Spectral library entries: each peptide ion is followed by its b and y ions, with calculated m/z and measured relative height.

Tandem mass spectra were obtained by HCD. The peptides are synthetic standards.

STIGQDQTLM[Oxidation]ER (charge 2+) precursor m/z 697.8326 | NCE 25
175.119 9 [y1], 189.087 25 [b2], 302.171 7 [b3], 304.162 14 [y2], 359.193 12 [b4], 451.197 26 [y3],
487.251 8 [b5], 518.740 10 [y8^2], 547.251 23 [y9^2], 564.281 23 [y4], 602.278 7 [b6], 603.793 100 [y10^2],
654.317 6 [y11^2], 665.329 35 [y5], 730.337 3 [b7], 793.387 26 [y6], 831.384 3 [b8], 908.414 57 [y7],
944.468 1 [b9], 1036.473 20 [y8], 1093.494 94 [y9], 1206.578 11 [y10]

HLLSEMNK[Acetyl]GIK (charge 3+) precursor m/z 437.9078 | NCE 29
147.113 88 [y1], 159.113 7 [y3^2], 251.150 71 [b2], 260.197 16 [y2], 317.218 50 [y3], 364.234 28 [b3],
366.707 6 [y6^2], 451.266 23 [b4], 487.324 45 [y4], 580.309 57 [b5], 601.367 100 [y5], 711.349 8 [b6],
732.407 38 [y6]

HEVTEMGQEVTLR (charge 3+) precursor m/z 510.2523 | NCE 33
175.119 27 [y1], 195.129 2 [y3^2], 244.663 3 [y4^2], 267.109 34 [b2], 288.203 17 [y2], 364.158 3 [b6^2],
366.177 20 [b3], 389.251 60 [y3], 392.668 6 [b7^2], 467.225 11 [b4], 488.319 74 [y4], 521.219 3 [b9^2],
596.267 100 [b5], 617.362 93 [y5], 696.345 3 [y12^2], 727.308 26 [b6], 745.420 17 [y6], 784.329 12 [b7],
802.442 32 [y7], 912.388 9 [b8], 933.482 4 [y8], 1041.431 5 [b9]

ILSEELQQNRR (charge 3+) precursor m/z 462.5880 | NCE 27
227.175 5 [b2], 407.736 2 [y6^2], 472.257 3 [y7^2], 536.778 4 [y8^2], 580.294 100 [y9^2], 636.836 33 [y10^2]

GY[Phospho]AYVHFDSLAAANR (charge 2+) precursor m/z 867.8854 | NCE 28
175.119 15 [y1], 301.058 11 [b2], 360.199 4 [y3], 372.096 38 [b3], 431.236 11 [y4], 502.273 16 [y5],
535.159 32 [b4], 551.275 42 [y10^2], 600.810 21 [y11^2], 615.357 9 [y6], 634.227 20 [b5], 682.341 18 [y12^2],
702.389 29 [y7], 717.860 14 [y13^2], 771.286 28 [b6], 817.416 35 [y8], 839.375 11 [y14^2], 918.355 11 [b7],
964.485 71 [y9], 1033.381 12 [b8], 1101.544 100 [y10], 1120.414 4 [b9], 1200.612 29 [y11], 1304.535 11 [b11],
1375.572 5 [b12], 1446.609 4 [b13]

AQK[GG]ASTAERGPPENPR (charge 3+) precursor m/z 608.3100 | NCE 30
200.103 20 [b2], 386.215 3 [y3], 442.241 18 [b3], 461.746 4 [y8^2], 513.278 4 [b4], 561.786 5 [y10^2],
612.310 11 [y5], 655.826 48 [y12^2], 691.345 100 [y13^2], 766.384 3 [y7], 812.414 99 [y14^2]

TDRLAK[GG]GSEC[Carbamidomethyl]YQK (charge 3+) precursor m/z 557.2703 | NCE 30
147.113 23 [y1], 217.082 7 [b2], 275.171 13 [y2], 373.183 13 [b3], 400.225 34 [b6^2], 428.735 8 [b7^2],
438.235 12 [y3], 472.251 7 [b8^2], 486.267 13 [b4], 536.773 6 [b9^2], 592.772 5 [y9^2], 598.265 28 [y4],
616.788 4 [b10^2], 698.320 5 [b11^2], 727.308 23 [y5], 762.349 5 [b12^2], 784.878 21 [y12^2], 799.442 11 [b6],
814.340 28 [y6], 856.464 5 [b7], 871.361 100 [y7], 1113.499 5 [y8]